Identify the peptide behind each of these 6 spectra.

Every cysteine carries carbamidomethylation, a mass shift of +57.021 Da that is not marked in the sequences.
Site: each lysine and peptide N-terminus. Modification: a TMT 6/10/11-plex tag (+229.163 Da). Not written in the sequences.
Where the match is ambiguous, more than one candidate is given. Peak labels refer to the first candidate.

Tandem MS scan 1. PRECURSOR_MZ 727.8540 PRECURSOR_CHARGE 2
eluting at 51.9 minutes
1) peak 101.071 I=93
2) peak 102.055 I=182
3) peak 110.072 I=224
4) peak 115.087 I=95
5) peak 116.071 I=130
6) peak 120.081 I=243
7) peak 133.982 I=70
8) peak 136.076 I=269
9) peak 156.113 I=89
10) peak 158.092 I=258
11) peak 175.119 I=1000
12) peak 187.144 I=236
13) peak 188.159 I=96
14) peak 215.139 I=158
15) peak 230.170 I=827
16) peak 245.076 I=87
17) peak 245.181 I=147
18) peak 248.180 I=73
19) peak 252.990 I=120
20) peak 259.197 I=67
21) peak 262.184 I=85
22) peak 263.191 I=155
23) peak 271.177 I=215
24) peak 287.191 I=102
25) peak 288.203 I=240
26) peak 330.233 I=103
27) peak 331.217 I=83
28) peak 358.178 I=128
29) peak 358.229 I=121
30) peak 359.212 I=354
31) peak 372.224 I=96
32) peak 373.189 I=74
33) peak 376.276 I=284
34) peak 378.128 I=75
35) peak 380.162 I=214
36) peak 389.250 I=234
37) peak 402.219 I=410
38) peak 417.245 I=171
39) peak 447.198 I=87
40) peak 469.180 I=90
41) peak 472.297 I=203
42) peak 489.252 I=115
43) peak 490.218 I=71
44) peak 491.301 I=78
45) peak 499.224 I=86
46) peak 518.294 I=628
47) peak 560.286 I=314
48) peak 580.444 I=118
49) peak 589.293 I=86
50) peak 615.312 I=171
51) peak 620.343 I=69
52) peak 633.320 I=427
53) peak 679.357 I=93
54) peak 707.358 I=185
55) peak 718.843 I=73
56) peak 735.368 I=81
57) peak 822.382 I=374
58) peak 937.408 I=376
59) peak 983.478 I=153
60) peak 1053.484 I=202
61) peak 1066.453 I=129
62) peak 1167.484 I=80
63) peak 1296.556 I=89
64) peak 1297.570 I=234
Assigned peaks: 102.055 imm E, 120.081 imm F, 158.092 y1-17, 175.119 y1, 187.144 int TL-28, 215.139 int TL, 230.170 cleaved tag, 245.076 int DE, 259.197 a1, 271.177 y2-17, 287.191 b1, 288.203 y2, 372.224 y3-17, 378.128 int FDD, 389.250 y3, 402.219 b2, 489.252 b3, 518.294 y4, 560.286 b4, 615.312 y5-18, 633.320 y5, 679.357 a5, 707.358 b5, 718.843 precursor-18^2+, 822.382 b6, 937.408 b7, 1053.484 y9, 1066.453 b8
Candidate sequences: {"GDSAFDDETLR": "highly likely, 90%"}
Precursor mass error: +3.2 ppm

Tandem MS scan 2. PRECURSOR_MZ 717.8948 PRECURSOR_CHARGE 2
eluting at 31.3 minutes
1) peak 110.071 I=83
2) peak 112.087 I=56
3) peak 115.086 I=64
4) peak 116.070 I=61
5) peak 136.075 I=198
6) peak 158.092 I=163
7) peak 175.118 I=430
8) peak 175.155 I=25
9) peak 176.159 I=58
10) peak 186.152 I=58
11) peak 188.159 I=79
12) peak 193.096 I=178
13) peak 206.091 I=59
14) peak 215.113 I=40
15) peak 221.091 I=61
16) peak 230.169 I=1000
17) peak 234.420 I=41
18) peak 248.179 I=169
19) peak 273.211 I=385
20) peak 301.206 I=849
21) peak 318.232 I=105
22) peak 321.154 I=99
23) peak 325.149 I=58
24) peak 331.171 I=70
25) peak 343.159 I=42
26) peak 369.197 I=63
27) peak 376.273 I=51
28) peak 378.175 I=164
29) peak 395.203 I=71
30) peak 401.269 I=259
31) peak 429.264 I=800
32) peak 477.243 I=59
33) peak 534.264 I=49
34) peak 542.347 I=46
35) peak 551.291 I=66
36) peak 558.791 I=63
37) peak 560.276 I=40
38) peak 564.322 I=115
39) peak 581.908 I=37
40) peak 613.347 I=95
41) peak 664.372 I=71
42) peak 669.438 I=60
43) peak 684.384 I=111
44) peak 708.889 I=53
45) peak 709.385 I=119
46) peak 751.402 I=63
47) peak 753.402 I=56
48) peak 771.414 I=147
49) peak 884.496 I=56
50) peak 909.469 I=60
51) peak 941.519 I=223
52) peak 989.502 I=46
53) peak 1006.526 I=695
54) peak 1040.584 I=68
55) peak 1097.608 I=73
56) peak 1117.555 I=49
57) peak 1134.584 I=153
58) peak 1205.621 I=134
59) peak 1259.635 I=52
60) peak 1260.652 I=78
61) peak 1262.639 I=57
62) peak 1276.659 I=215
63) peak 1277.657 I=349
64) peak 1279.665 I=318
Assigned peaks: 112.087 imm R-17, 136.075 imm Y, 158.092 y1-17, 175.118 y1, 193.096 int GY-28, 221.091 int GY, 230.169 cleaved tag, 273.211 a1, 301.206 b1, 321.154 y2-17, 343.159 int PSAS, 378.175 y3-17, 395.203 y3, 401.269 a2, 429.264 b2, 477.243 y4-17, 534.264 y5-17, 551.291 y5, 558.791 y11-18^2+, 613.347 b4, 664.372 y6, 684.384 b5, 708.889 precursor-18^2+, 709.385 precursor-17^2+, 751.402 y7, 753.402 b6-18, 771.414 b6, 884.496 b7, 909.469 y9, 941.519 b8, 989.502 y10-17, 1006.526 y10, 1040.584 b9, 1097.608 b10, 1117.555 y11-17, 1134.584 y11
Candidate sequences: {"AQPSASLGVGYR": "almost certain, 99%"}
Precursor mass error: -5.5 ppm

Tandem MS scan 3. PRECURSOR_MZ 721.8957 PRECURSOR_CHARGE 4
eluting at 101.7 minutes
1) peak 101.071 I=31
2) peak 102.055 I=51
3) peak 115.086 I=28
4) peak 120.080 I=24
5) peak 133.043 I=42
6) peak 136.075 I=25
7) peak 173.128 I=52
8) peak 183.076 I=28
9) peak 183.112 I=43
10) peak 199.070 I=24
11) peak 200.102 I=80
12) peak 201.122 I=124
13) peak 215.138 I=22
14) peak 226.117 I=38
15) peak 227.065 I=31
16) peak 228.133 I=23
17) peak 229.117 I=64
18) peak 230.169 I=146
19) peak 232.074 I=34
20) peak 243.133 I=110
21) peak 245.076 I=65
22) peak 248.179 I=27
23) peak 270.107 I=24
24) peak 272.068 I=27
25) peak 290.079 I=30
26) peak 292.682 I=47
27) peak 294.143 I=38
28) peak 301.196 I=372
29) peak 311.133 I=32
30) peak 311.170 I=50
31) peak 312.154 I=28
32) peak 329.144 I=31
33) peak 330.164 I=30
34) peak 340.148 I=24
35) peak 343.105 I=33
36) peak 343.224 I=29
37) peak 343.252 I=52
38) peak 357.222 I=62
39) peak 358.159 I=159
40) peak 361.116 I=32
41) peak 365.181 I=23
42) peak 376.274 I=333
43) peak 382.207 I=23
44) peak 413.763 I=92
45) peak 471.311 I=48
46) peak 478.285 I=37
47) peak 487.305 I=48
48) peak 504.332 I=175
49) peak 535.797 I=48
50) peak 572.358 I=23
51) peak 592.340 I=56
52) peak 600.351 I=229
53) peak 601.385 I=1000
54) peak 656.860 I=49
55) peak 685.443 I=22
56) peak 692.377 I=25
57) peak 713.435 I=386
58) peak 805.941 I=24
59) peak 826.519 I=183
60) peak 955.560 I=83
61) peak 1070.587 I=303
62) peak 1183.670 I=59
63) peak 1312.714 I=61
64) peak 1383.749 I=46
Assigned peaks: 101.071 imm Q, 102.055 imm E, 133.043 imm C(cam), 173.128 int VT-28, 183.112 int VT-18, 200.102 int AQ, 201.122 int VT, 215.138 int EI-28, 226.117 int PQ, 227.065 int ED-18, 228.133 int QV, 229.117 int DL, 230.169 cleaved tag, 232.074 int CA, 243.133 int EI, 245.076 int ED, 272.068 int EC-18, 290.079 int EC, 292.682 y3-17^2+, 301.196 y3^2+, 311.133 int EAQ-18, 312.154 int TVE-18, 329.144 int EAQ, 330.164 int TVE, 340.148 int IED-18, 343.105 int ECA-18, 343.252 b1, 358.159 int IED, 361.116 int ECA, 376.274 y1, 471.311 b2, 487.305 y2-17, 504.332 y2, 572.358 a3, 600.351 b3, 601.385 y3, 685.443 a4, 713.435 b4, 826.519 b5, 955.560 b6, 1070.587 b7, 1183.670 b8, 1312.714 b9, 1383.749 b10
Candidate sequences: {"IQEIIEDLEAQVTVECAIPQK": "almost certain, 99%"}
Precursor mass error: -4.6 ppm

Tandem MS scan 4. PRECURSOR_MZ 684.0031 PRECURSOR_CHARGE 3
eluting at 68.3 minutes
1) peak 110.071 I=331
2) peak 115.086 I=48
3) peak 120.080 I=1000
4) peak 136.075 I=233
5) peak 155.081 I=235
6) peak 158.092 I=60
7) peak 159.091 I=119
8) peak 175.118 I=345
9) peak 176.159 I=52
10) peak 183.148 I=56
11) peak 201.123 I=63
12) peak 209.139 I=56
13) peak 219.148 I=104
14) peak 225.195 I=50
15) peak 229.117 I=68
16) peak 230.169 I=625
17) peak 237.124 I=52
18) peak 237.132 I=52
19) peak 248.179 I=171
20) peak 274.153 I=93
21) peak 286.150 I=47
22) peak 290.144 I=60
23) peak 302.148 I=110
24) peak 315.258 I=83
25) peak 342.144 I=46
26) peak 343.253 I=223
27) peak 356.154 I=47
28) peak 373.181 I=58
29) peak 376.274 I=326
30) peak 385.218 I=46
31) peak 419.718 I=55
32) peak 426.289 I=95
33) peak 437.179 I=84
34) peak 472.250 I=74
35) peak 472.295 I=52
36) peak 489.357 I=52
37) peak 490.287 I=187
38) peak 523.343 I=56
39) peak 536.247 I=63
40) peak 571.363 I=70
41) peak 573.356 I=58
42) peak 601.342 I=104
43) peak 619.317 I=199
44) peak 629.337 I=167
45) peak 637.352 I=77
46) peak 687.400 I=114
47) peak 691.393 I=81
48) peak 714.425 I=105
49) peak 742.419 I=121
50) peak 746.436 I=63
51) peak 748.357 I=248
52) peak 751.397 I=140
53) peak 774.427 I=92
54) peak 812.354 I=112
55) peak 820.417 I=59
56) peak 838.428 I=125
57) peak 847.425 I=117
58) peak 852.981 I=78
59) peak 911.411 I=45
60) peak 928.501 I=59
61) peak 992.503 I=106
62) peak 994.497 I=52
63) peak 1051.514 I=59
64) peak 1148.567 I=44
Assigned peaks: 120.080 imm F, 158.092 y1-17, 175.118 y1, 230.169 cleaved tag, 290.144 y2, 302.148 int PGF, 315.258 a1, 343.253 b1, 356.154 int NSPG, 373.181 y3-64, 426.289 b2-64, 437.179 y3, 472.250 y4-64, 490.287 b2, 536.247 y4, 573.356 b3-64, 619.317 y5-64, 637.352 b3, 687.400 b4-64, 748.357 y6-64, 751.397 b4, 774.427 b5-64, 812.354 y6, 820.417 b5-18, 838.428 b5, 847.425 y7-64, 928.501 b7-64, 992.503 b7, 994.497 y8-64, 1051.514 y9-64, 1148.567 y10-64
Candidate sequences: {"LM(ox)FNSPGFVEFVM(ox)DR": "almost certain, 99%"}
Precursor mass error: -1.4 ppm

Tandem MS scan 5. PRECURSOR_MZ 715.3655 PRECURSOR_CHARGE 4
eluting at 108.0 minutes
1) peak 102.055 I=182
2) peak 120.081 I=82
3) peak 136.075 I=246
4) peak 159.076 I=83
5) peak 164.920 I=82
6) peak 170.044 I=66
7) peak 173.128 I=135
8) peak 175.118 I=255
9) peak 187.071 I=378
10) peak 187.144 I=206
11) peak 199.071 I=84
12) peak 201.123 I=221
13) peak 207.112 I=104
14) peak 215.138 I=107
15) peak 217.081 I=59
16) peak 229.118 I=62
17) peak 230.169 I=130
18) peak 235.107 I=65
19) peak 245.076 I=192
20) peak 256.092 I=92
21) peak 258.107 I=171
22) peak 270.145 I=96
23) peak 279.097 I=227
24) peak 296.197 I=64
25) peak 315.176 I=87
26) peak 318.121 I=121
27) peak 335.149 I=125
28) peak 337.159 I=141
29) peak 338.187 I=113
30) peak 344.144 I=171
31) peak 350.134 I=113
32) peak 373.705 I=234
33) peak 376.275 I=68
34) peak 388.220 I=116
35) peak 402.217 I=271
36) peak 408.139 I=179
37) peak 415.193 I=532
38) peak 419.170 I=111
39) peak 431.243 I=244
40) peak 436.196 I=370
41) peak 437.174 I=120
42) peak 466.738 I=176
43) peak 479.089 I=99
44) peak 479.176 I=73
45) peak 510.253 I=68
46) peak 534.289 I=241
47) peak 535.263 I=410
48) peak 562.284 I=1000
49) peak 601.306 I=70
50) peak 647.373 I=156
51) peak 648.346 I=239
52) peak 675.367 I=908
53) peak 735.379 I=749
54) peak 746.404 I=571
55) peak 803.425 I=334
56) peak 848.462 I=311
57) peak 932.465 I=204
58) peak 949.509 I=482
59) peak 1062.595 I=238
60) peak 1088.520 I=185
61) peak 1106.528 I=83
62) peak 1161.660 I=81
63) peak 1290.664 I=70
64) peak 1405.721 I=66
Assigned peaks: 102.055 imm E, 136.075 imm Y, 159.076 int GE-28, 173.128 int SL-28, 175.118 y1, 187.071 int GE, 187.144 int IT-28, 199.071 int ES-18, 201.123 int SL, 207.112 int AY-28, 215.138 int IT, 217.081 int ES, 229.118 int EV, 230.169 cleaved tag, 235.107 int AY, 245.076 int DE, 258.107 int AGE, 279.097 int YD, 318.121 y2-17, 335.149 y2, 344.144 int DEV, 350.134 int AYD, 408.139 int YDE, 419.170 y3-17, 431.243 b3, 436.196 y3, 479.176 int AYDE, 534.289 a4, 535.263 y4, 562.284 b4, 647.373 a5, 648.346 y5, 675.367 b5, 735.379 y6, 746.404 b6, 803.425 b7, 848.462 y7, 932.465 b8, 949.509 y8, 1062.595 y9, 1088.520 b10-18, 1106.528 b10, 1161.660 y10, 1405.721 y12
Candidate sequences: {"GSGMIAGESSLAYDEVITISLVTCR": "almost certain, 99%"}
Precursor mass error: -2.6 ppm

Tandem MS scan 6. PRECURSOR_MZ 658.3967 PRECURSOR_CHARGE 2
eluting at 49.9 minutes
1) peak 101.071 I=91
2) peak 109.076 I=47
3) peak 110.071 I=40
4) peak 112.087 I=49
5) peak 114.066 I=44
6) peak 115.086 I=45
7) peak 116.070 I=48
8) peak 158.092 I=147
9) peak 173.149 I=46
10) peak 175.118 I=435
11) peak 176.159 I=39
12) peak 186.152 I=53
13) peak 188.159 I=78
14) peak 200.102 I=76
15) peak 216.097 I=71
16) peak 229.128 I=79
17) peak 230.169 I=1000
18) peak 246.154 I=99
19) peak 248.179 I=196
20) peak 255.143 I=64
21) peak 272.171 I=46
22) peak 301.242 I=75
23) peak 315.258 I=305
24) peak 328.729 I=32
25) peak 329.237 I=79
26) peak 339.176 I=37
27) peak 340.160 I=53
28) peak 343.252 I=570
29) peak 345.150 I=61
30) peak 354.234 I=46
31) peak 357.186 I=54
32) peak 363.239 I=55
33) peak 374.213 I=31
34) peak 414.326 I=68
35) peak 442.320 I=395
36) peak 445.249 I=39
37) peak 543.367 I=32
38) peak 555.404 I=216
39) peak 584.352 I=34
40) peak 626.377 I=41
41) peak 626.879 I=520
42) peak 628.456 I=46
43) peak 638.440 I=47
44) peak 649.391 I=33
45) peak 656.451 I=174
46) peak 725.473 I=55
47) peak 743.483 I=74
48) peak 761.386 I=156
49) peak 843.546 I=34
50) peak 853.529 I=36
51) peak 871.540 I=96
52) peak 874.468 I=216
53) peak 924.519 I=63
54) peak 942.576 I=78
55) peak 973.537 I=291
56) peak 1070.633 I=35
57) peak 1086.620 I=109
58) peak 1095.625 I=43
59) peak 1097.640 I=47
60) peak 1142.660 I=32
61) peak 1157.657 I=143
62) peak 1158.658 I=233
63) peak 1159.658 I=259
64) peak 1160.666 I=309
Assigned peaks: 101.071 imm Q, 112.087 imm R-17, 158.092 y1-17, 175.118 y1, 200.102 int QA, 216.097 int SQ, 229.128 y2-17, 230.169 cleaved tag, 246.154 y2, 315.258 a1, 343.252 b1, 357.186 y3-17, 374.213 y3, 414.326 a2, 442.320 b2, 445.249 y4, 555.404 b3, 628.456 a4, 638.440 b4-18, 649.391 precursor-18^2+, 656.451 b4, 725.473 b5-18, 743.483 b5, 761.386 y7, 843.546 a6, 853.529 b6-18, 871.540 b6, 874.468 y8, 942.576 b7, 973.537 y9, 1070.633 b8
Candidate sequences: {"LVLTSQAQAR": "almost certain, 99%"}
Precursor mass error: -2.6 ppm

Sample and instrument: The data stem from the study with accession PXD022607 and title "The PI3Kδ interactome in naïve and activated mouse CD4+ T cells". Sample origin: Mus musculus. Recorded for this sample: material: CD4+ T cell blasts; extract: streptavidin affinity purification; mixed: p110δ-AviTag vs control pull-down, unstimulated vs TCR-stimulated. Proteolysis was carried out with trypsin. Precursors were fragmented using HCD; instrument: Q Exactive Plus.